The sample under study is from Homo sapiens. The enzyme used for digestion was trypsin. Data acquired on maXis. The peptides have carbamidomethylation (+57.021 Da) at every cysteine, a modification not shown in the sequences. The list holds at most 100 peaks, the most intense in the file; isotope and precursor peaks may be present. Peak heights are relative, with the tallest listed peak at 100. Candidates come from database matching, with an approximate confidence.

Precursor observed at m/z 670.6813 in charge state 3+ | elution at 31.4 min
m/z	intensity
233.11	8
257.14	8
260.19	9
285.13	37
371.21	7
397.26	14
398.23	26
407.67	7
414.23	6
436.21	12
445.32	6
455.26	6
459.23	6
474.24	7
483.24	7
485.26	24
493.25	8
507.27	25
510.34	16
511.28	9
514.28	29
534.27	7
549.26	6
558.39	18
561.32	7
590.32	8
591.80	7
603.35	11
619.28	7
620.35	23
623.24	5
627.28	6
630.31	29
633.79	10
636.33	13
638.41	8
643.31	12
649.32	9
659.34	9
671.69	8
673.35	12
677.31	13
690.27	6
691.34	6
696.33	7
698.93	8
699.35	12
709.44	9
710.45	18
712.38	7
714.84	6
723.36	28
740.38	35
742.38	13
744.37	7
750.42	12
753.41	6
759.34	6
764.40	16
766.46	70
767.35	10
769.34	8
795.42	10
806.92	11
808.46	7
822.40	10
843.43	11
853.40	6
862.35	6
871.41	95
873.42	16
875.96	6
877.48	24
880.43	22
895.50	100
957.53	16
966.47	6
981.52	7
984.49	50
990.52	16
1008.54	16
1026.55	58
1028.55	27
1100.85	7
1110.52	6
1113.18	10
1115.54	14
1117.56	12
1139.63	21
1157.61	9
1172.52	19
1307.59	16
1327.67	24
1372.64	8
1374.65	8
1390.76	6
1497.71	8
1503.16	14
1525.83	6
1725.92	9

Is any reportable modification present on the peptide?
No, none to report.

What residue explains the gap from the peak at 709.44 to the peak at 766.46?
Difference 57.02, in line with glycine (G) (residue mass 57.02).

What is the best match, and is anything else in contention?
1) FHISPTGMIMEGAQLHIK 0.99

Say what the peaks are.
y8	895.50
b8	871.41
y7	766.46
y9	1026.55
b9	984.49
b2	285.13
b7	740.38
b3	398.23
b4	485.26
y12	1327.67
y8-H2O	877.48
y10	1139.63
y4	510.34
y9-H2O	1008.54
b10	1115.54
y3	397.26
b8²⁺	436.21
y15²⁺	806.92
y2	260.19
y16	1725.92
y6	709.44
b13	1372.64
a2	257.14
a7	712.38
y10-H2O²⁺	561.32
b10-H2O²⁺	549.26
b8-H2O	853.40

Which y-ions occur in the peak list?
y2, y3, y4, y6, y7, y8, y9, y10, y12, y15 and y16.

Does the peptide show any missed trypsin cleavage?
The peptide contains none.